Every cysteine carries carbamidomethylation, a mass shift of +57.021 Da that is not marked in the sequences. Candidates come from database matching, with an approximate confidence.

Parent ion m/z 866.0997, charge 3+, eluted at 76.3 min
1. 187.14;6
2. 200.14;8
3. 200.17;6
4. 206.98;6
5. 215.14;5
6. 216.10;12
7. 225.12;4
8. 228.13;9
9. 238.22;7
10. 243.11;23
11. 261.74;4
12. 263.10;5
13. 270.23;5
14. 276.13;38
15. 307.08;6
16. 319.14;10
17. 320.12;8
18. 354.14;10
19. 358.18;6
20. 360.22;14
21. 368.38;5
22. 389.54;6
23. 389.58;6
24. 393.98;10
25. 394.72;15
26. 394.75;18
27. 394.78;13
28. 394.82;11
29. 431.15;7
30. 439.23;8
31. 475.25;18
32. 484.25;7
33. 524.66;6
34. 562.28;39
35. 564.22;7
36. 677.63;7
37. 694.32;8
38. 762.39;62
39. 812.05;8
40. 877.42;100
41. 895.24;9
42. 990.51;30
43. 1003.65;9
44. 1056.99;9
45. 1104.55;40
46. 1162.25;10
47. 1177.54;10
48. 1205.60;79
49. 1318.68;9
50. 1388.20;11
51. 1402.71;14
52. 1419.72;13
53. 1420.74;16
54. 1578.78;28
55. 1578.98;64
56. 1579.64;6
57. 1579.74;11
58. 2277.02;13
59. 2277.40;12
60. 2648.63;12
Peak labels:
y(3)+ +NVK: 360.22
y(4)+ +D: 475.25
y(5)+ +S: 562.28
y(7)+ +SL: 762.39
y(8)+ +D: 877.42
y(9)+ +L: 990.51
y(10)+ +N: 1104.55
y(11)+ +T: 1205.60
y(12)+ +I: 1318.68
y(13)+ +T: 1419.72
b(3)+ +GDF: 320.12
b(6)+ +QFV: 694.32
y(13)-NH3+: 1402.71
b(4)-NH3+: 431.15
internal LT-CO: 187.14
internal VQ-CO: 200.14
internal LT: 215.14
internal TN: 216.10
internal VQ: 228.13
internal QN: 243.11
internal DF: 263.10
internal FQ: 276.13
internal QNQL: 484.25
Likeliest peptide: GDFQFVQNQLTITNLDSLSDNVK
Estimated probability: 99%
Monoisotopic mass: 2595.2817 Da
Error: -1.7 ppm
Explained intensity: 58%
Bond coverage: 12 of 22
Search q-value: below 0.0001
Order not fixed by the main ion series: G1-F3, Q4-V6, Q7-L10, S17-L18, N21-K23

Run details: Species: Schistosoma mansoni. The proteins underwent trypsin digestion. The spectra were recorded on Q Exactive HF.